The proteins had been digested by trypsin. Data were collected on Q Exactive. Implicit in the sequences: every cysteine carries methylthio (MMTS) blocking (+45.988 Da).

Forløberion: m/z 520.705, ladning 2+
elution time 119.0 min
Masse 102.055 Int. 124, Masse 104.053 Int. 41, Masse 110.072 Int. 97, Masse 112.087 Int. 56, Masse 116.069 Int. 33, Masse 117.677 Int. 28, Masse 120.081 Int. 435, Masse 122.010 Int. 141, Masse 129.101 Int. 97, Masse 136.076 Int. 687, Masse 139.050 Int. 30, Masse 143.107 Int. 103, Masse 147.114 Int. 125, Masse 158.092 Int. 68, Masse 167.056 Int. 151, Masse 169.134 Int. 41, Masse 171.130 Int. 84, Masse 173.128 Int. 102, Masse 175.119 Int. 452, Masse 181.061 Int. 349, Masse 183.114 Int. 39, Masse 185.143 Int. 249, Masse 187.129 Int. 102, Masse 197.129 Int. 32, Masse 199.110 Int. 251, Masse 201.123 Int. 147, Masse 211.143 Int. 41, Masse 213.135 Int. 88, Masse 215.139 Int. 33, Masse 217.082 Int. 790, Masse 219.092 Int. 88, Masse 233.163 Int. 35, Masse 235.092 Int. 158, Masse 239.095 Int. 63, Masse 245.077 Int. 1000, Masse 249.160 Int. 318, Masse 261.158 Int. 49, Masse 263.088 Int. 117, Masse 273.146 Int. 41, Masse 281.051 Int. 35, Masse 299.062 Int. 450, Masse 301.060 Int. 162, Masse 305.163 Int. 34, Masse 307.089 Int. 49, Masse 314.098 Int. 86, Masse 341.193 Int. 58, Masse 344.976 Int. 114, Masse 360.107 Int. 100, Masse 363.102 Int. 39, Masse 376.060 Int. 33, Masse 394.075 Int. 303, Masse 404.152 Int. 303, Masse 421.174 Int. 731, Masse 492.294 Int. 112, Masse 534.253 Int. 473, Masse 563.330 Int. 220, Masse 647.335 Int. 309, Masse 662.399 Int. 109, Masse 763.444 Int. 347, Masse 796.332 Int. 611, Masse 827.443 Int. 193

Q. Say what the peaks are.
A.
ion	m/z
y1 +R	175.12
y3 +PC	421.17
y4 +L	534.25
y5 +L	647.34
y6 +C	796.33
b2 +DE	245.08
b3 +C	394.08
y1-NH3	158.09
y2-NH3	307.09
b3-H2O	376.06
a2	217.08
internal LP	211.14
internal CL-CO	235.09
internal CL	263.09
Imm-E	102.06
Imm-R-NH3	112.09

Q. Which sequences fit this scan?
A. DECLLPCR
ID confidence: 99%